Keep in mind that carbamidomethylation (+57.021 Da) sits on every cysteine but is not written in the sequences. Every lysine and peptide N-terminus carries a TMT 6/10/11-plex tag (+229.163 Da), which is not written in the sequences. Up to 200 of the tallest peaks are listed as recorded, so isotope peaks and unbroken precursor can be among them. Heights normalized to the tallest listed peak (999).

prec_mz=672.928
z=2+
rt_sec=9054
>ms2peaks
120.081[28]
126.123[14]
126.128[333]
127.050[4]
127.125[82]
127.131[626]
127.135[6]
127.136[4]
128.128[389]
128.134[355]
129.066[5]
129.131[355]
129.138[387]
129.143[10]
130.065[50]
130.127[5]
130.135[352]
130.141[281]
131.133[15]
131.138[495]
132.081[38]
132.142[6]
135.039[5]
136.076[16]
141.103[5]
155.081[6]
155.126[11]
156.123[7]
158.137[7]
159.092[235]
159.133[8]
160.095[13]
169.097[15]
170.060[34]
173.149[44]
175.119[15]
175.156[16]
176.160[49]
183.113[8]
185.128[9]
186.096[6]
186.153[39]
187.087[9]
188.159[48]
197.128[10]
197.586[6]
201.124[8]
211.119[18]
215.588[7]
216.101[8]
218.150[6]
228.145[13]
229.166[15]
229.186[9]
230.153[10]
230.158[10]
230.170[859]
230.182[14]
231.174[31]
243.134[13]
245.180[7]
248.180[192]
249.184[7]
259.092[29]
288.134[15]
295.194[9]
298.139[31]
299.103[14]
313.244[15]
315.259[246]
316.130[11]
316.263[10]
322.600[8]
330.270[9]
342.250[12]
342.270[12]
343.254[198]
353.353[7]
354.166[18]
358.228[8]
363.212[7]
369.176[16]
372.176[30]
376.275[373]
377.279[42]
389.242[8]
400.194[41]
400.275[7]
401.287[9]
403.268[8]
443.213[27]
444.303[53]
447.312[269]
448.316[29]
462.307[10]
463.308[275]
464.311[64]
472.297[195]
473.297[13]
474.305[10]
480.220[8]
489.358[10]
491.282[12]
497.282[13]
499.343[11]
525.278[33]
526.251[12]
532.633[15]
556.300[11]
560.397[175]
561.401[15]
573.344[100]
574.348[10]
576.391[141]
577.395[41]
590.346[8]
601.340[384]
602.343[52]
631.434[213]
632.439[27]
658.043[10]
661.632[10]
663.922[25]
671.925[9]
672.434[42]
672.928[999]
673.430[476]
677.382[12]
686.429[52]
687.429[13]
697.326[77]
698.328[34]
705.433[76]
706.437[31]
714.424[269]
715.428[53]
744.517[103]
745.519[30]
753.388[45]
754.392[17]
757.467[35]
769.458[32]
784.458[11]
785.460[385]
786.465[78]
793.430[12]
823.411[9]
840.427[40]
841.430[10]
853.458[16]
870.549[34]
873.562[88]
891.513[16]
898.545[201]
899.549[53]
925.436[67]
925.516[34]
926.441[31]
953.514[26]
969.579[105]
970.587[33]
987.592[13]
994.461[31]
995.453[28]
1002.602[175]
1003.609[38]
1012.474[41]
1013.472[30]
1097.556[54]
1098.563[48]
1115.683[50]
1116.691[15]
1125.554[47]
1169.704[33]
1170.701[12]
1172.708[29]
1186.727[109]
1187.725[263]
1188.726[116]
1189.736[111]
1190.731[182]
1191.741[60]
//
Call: IEELAIAK
How sure: 60%
Runners-up: IEELALAK (confidence 35%)
Leucine and isoleucine cannot be told apart here.
Neutral mass: 1343.841 Da
Labelled peaks, taking the likeliest candidate: y1 = 376.275 | y2 = 447.312 | y3 = 560.397 | y4 = 631.434 | y5 = 744.517 | y6 = 873.562 | y7 = 1002.602 | b1 = 343.254 | b2 = 472.297 | b3 = 601.340 | b4 = 714.424 | b5 = 785.460 | b6 = 898.545 | b7 = 969.579 | a1 = 315.259 | a2 = 444.303 | a3 = 573.344 | a4 = 686.429 | a5 = 757.467 | a6 = 870.549 | parent-H2O^2+ = 663.922 | parent^2+ = 672.928 | internal LA = 185.128 | internal EL = 243.134 | internal EE = 259.092 | internal EEL-H2O = 354.166 | internal EEL = 372.176 | internal EELA = 443.213 | tag ion = 230.170 | tag reporter = 126.123 | tag reporter = 126.128 | tag reporter = 127.125 | tag reporter = 127.131 | tag reporter = 127.135 | tag reporter = 127.136 | tag reporter = 128.128 | tag reporter = 128.134 | tag reporter = 129.131 | tag reporter = 129.138 | tag reporter = 129.143 | tag reporter = 130.127 | tag reporter = 130.135 | tag reporter = 130.141 | tag reporter = 131.133 | tag reporter = 131.138 | tag reporter isotope = 132.142 | tag ion isotope = 231.174 | a1 isotope = 316.263 | y1 isotope = 377.279 | y2 isotope = 448.316 | b2 isotope = 473.297 | y3 isotope = 561.401 | a3 isotope = 574.348 | b3 isotope = 602.343 | y4 isotope = 632.439 | parent^2+ isotope = 673.430 | a4 isotope = 687.429 | b4 isotope = 715.428 | y5 isotope = 745.519 | b5 isotope = 786.465 | b6 isotope = 899.549 | b7 isotope = 970.587 | y7 isotope = 1003.609

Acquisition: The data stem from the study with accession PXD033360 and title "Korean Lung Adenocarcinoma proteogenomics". Source organism: Homo sapiens. The sample: material: lung tissue; clinical group: never-smoker lung adenocarcinoma without EGFR or ALK alteration; extract: tryptic peptides, high-pH reversed-phase fraction, global proteome; fraction: 2. The sample was digested using trypsin. The measurements used Q Exactive as the mass spectrometer and HCD for fragmentation.